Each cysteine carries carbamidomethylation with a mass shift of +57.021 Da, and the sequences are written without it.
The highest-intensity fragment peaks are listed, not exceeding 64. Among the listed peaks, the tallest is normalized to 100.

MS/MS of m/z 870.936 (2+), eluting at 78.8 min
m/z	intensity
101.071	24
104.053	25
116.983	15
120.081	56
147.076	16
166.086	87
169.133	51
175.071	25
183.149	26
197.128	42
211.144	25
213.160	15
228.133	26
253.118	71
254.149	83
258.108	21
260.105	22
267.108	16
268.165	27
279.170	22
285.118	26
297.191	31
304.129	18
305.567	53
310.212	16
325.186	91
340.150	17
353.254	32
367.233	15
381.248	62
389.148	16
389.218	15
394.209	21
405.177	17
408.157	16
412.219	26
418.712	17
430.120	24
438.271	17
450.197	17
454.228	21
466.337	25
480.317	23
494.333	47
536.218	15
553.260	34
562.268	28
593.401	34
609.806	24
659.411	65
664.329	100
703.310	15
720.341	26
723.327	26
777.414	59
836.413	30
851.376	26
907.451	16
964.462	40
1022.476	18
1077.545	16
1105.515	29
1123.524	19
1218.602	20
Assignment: LAMQEFMILPVGASSF, probability 0.90
Calculated mass: 1739.8627 Da
Neutral mass: 1739.857 Da
Specificity: one end was not made by the enzyme
Stretches of unproven order: L1-F6, P10-A13
Labelled peaks: 664.329 [y7], 325.186 [internal-PVGA], 166.086 [y1], 254.149 [internal-PVG], 253.118 [y2], 777.414 [y8], 120.081 [F immonium], 964.462 [b8], 720.341 [b6], 412.219 [internal-PVGAS], 851.376 [b7], 228.133 [internal-VGA], 104.053 [M immonium], 101.071 [Q immonium], 405.177 [internal-QEF], 450.197 [y5-H2O], 340.150 [y3], 310.212 [internal-LPV], 389.148 [internal-MQE], 408.157 [internal-EFM], 1077.545 [b9], 703.310 [b6-NH3], 367.233 [internal-LPVG], 536.218 [internal-MQEF]

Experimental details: The analysed material came from Mus musculus. Experimental condition: treatment: pulsed SILAC heavy lysine diet. Peptides were produced with trypsin as the protease. Precursor fragmentation: HCD.